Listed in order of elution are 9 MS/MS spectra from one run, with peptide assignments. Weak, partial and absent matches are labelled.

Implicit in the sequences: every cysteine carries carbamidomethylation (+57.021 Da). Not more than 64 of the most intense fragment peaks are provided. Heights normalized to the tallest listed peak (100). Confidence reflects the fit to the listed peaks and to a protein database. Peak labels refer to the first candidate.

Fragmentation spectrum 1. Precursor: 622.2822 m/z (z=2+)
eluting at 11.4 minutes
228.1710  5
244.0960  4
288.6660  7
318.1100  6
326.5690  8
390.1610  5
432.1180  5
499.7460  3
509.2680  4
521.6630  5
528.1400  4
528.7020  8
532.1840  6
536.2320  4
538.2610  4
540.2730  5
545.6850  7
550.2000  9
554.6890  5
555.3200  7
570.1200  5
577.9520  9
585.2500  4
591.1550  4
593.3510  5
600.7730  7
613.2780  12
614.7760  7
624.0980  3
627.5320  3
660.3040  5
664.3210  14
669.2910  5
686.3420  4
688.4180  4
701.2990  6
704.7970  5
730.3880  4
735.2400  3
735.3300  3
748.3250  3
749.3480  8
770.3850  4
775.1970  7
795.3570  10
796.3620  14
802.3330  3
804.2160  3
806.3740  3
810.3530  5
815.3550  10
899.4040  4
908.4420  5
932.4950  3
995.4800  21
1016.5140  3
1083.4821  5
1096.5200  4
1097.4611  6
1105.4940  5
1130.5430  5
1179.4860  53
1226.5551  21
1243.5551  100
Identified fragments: y6 at 664.32; y7 at 795.36; y8 at 908.44; y9 at 995.48; y10 at 1096.52; b7 at 810.35; b10 at 1097.46; b3-H2O at 318.11; p-H2O^2+ at 613.28
Best match: M[+15.9949]TSIMTEEASK (prob. 99%)
Calculated monoisotopic mass: 1242.5472 Da
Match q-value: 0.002
Organism: Phytophthora nicotianae

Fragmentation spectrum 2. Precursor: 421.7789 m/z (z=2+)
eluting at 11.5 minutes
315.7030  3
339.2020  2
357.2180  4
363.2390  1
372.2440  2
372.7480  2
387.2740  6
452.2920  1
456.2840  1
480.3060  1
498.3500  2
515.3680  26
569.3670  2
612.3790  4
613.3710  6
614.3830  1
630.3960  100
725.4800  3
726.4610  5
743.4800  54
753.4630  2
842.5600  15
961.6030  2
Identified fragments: y3 at 387.27; y4 at 515.37; y5 at 630.40; y5^2+ at 315.70; y6 at 743.48; y6^2+ at 372.24; b4 at 456.28; b5 at 569.37; y5-H2O at 612.38; y5-NH3 at 613.37; y6-NH3 at 726.46; y6-H2O^2+ at 363.24
Best match: VLDKLVR (prob. 99%)
Calculated monoisotopic mass: 841.5385 Da
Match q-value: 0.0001

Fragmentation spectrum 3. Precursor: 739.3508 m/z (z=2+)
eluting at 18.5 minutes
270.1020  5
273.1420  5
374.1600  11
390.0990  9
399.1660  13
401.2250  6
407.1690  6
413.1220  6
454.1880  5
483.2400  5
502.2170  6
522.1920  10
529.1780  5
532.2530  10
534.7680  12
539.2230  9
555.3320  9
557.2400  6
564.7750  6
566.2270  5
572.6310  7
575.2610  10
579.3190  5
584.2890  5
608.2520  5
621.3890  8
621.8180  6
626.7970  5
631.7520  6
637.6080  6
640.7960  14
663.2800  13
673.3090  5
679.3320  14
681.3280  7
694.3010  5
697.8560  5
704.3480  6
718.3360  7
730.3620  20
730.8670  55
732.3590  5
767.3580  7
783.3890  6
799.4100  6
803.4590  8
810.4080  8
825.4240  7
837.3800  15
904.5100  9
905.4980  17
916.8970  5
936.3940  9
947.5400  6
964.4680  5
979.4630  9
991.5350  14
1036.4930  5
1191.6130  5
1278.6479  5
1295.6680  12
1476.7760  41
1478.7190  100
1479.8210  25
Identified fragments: y4 at 584.29; y6 at 825.42; b5 at 539.22; y8-NH3 at 1036.49; b4-H2O at 407.17; b5-NH3 at 522.19
Best match: [-17.0265]-QAQNNNIQYM[+15.9949]VR (prob. 90%)
Calculated monoisotopic mass: 1476.6780 Da
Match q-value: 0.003

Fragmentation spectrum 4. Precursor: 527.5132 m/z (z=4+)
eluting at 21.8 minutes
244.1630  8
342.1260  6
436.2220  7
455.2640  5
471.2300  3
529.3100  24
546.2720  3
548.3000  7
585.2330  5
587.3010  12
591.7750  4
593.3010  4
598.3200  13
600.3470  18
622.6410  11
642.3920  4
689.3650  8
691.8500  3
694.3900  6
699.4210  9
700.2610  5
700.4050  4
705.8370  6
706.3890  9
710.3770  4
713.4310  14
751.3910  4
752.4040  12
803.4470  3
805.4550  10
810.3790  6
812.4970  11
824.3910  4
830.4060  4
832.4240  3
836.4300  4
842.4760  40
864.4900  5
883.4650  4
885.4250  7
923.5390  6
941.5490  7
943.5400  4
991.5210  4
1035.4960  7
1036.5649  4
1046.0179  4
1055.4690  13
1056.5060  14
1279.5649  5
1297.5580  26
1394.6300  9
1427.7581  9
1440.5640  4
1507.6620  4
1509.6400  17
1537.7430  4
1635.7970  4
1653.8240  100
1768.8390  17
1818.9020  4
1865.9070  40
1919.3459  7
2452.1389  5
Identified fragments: y2 at 244.16; y5 at 587.30; y7 at 830.41; y9 at 1056.51; y14 at 1653.82; y15 at 1768.84; y16 at 1865.91; y16^3+ at 622.64; b14 at 1635.80; y8-H2O^2+ at 471.23; y12-NH3^2+ at 705.84; b4-H2O at 436.22; int(PEGWD) at 585.23; int(PEDKK) at 598.32; int(PEGWDD) at 700.26
Best match: QIPDPEDKKPEGWDDIPK (prob. 90%)
Calculated monoisotopic mass: 2106.0269 Da
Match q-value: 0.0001

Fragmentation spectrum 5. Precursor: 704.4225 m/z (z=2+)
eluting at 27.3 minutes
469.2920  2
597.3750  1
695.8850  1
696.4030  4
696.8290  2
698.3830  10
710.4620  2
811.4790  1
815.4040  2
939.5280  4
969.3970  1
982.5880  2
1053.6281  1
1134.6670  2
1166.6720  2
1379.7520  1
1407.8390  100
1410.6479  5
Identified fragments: y6 at 698.38; y7 at 811.48; y8 at 939.53; y10 at 1166.67; b5 at 597.38; b6 at 710.46; b10 at 1134.67; p at 1407.84
Best match: KINLQLPTPEVR (prob. 90%)
Calculated monoisotopic mass: 1406.8245 Da
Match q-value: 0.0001

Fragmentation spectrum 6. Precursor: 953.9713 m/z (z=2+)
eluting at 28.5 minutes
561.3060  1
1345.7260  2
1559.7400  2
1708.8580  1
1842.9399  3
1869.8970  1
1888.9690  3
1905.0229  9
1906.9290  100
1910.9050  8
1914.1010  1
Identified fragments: y14 at 1559.74; p at 1906.93
Best match: ISFDGTNVHILTEDM[+15.9949]AK (prob. 60%); or other (prob. 40%)

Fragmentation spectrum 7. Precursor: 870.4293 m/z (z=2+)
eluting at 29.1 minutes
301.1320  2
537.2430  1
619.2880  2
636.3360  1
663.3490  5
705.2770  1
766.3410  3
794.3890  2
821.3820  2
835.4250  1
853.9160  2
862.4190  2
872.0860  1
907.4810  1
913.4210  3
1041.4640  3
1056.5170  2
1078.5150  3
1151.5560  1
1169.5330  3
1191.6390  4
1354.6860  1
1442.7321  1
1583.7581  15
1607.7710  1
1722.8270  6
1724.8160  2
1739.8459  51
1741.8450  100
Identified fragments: y4 at 537.24; y6 at 766.34; y7 at 913.42; y8 at 1041.46; y9 at 1169.53; y13 at 1583.76; p at 1739.85
Best match: VGPGFIQQFQTTCEK (prob. 90%)
Calculated monoisotopic mass: 1738.8349 Da
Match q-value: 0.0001
Probable second peptide in the scan: YHSYLGNIMPVYER [z=2] - b2 at 301.13; y5 at 663.35; y6 at 794.39; y7 at 907.48; y11 at 1354.69

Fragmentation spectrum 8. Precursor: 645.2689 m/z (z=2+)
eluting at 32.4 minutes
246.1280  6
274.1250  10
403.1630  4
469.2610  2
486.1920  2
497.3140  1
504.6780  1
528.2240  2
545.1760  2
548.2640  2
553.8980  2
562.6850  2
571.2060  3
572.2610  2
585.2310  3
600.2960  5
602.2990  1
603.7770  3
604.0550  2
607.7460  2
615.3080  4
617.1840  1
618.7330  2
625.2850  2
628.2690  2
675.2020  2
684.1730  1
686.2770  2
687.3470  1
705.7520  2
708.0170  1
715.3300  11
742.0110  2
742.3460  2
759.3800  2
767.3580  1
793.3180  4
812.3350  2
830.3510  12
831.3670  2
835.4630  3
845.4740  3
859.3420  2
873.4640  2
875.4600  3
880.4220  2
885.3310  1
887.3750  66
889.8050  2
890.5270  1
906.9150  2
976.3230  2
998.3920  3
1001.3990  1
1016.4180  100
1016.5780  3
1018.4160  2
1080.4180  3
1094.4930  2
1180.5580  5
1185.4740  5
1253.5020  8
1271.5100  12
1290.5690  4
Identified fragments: y3 at 469.26; y4 at 600.30; y5 at 715.33; y6 at 830.35; y7 at 887.38; y8 at 1016.42; b3 at 403.16; y6-H2O at 812.34; y8-H2O at 998.39; y9-NH3 at 1185.47; a2 at 246.13
Best match: SWEGDDMFFR (prob. 99%)
Calculated monoisotopic mass: 1288.5183 Da
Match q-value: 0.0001

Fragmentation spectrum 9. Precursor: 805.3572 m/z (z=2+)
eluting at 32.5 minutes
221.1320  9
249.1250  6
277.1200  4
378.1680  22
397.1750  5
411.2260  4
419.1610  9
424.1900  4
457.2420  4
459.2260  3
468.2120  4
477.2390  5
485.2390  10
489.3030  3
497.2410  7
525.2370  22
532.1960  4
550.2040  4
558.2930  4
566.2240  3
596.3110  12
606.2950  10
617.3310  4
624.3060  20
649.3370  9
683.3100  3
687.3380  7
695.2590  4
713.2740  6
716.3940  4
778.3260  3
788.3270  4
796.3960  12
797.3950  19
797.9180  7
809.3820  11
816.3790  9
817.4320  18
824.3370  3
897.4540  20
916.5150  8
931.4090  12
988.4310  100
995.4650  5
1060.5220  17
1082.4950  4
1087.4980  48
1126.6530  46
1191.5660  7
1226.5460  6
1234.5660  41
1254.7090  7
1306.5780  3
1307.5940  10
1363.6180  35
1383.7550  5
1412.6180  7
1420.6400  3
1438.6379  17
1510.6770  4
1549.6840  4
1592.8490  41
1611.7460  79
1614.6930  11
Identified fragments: y5 at 489.30; y6 at 649.34; y7 at 796.40; y8 at 897.45; y9 at 1060.52; y10 at 1191.57; y11 at 1306.58; b4 at 419.16; b5 at 550.20; b6 at 713.27; b5-H2O at 532.20; b6-H2O at 695.26
Best match: TAMDMYTFCTALGK (prob. 90%)
Calculated monoisotopic mass: 1608.6986 Da
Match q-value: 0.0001
Probable second peptide in the scan: QVEGAPLVTVEDVVR [z=2] - b5 at 485.24; y5 at 617.33; y6 at 716.39; y8 at 916.52; y10 at 1126.65; y12 at 1254.71; y13 at 1383.76

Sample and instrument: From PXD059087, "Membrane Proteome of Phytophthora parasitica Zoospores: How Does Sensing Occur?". Species: Phytophthora nicotianae. Recorded for this sample: material: zoospore flagella membrane fraction; time: zoospore stage; medium: V8 liquid medium, then 2% water agar for 7 days, zoospores released in water; extract: membrane-enriched (Mem-PER), SDS-PAGE gel band in-gel tryptic digest. Digestion: trypsin. The spectra were recorded on timsTOF Pro.